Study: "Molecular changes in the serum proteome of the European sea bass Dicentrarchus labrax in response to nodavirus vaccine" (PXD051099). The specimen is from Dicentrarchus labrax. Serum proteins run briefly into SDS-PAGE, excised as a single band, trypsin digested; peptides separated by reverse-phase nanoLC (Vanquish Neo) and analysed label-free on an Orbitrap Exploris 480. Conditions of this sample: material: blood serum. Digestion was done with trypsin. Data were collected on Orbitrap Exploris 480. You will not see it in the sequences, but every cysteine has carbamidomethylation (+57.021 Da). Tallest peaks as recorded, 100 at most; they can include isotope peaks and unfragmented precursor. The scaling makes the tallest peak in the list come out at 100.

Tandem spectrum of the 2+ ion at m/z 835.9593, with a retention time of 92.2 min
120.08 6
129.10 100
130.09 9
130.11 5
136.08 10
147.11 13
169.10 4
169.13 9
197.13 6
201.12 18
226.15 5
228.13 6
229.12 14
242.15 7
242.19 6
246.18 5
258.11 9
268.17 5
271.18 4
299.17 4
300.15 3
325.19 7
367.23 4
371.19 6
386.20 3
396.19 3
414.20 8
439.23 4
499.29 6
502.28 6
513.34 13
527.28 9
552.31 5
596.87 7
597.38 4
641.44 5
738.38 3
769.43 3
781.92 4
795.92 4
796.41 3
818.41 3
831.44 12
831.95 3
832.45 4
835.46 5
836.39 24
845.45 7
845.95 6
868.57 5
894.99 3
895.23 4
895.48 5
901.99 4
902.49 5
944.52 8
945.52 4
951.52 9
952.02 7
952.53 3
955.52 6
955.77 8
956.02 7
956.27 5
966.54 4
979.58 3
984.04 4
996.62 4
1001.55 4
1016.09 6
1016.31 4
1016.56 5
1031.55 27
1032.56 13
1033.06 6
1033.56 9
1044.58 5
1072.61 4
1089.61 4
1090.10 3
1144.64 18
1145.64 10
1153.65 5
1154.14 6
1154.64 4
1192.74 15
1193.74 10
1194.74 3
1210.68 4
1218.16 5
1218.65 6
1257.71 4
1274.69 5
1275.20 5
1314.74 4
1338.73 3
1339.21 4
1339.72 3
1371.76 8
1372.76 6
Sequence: DLAGGLISLSELHAFK - near certain
Error: +0.1 ppm; Intensity explained: 47%; Protein: Globin domain-containing protein (LOC127357144, A0A8P4KR17); Residues: 91-106; Organism: Dicentrarchus labrax; Measured neutral mass: 1669.904 Da; Cleavage: one end was not made by the enzyme; Order not fixed by the main ion series: D1-L2, S10-L12, H13-F15
Annotated peaks:
| m/z | ion |
|---|---|
| 120.08 | immonium F |
| 129.10 | y1-18 |
| 130.09 | y1-17 |
| 130.11 | y1-18 iso1 |
| 147.11 | y1 |
| 201.12 | a2 |
| 228.13 | int(GGL) |
| 229.12 | b2 |
| 242.15 | int(LAG) |
| 299.17 | int(LAGG) |
| 300.15 | b3 |
| 386.20 | a5 |
| 396.19 | b5-18 |
| 414.20 | b5 |
| 499.29 | a6 |
| 502.28 | y4 |
| 527.28 | b6 |
| 831.44 | y7 |
| 832.45 | y7 iso1 |
| 944.52 | y8 |
| 945.52 | y8 iso1 |
| 1031.55 | y9 |
| 1032.56 | y9 iso1 |
| 1033.56 | y9 iso2 |
| 1144.64 | y10 |
| 1145.64 | y10 iso1 |
| 1257.71 | y11 |
| 1314.74 | y12 |
| 1371.76 | y13 |
| 1372.76 | y13 iso1 |